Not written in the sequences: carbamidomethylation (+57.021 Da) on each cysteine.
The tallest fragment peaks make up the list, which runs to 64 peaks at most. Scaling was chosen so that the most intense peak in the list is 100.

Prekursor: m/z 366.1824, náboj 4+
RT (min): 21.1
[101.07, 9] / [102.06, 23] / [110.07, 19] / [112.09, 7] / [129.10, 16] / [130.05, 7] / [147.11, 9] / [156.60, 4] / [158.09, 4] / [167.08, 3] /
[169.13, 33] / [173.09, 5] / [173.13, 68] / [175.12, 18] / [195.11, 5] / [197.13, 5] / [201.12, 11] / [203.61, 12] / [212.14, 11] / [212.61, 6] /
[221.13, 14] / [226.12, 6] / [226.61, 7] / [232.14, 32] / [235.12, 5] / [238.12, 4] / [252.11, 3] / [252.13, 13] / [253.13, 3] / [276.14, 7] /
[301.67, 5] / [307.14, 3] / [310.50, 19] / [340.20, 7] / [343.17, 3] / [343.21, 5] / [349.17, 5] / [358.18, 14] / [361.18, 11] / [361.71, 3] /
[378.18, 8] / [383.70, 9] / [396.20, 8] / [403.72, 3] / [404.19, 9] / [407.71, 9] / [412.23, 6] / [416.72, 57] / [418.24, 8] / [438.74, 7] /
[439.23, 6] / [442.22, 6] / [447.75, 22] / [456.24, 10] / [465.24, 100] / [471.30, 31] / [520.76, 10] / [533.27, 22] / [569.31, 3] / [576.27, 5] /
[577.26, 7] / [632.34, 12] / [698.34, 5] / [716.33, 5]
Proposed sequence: M[Oxidation]KQEPVRSEEGR (very strong)
Chemical formula: C58H100N20O22S | Theoretical neutral mass: 1460.7042 Da | Error: -2.5 ppm | Bonds covered: 8 of 11 | Source protein: Rho-related GTP-binding protein RhoC (RHOC, P08134) | Location: 134-145 | Species: Homo sapiens | Precursor neutral mass: 1460.700 Da
Labelled peaks: 175.12 = y1 +R | 232.14 = y2 +G | 361.18 = y3 +E | 577.26 = y5 +SE | 416.72 = y7^2 +VR | 465.24 = y8^2 +P | 310.50 = y8^3 | 396.20 = y10^3 +QE | 276.14 = b2 +M[Oxidation]K | 404.19 = b3 +Q | 158.09 = y1-NH3 | 343.17 = y3-H2O | 716.33 = y6-NH3 | 358.18 = y6-H2O^2 | 407.71 = y7-H2O^2 | 456.24 = y8-H2O^2 | 520.76 = y9-H2O^2 | 212.14 = b2-CH4SO | 340.20 = b3-CH4SO | 169.13 = int. PV-CO | 197.13 = int. PV | 343.21 = int. VRS | 569.31 = int. PVRSE | 698.34 = int. PVRSEE | 101.07 = Q immonium | 102.06 = E immonium | 112.09 = R-NH3 immonium

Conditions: The sample was obtained from Homo sapiens. Experimental condition: material: cell line; strain: TYKNUCP. Protease for the digest: trypsin. How were the ions fragmented? By HCD.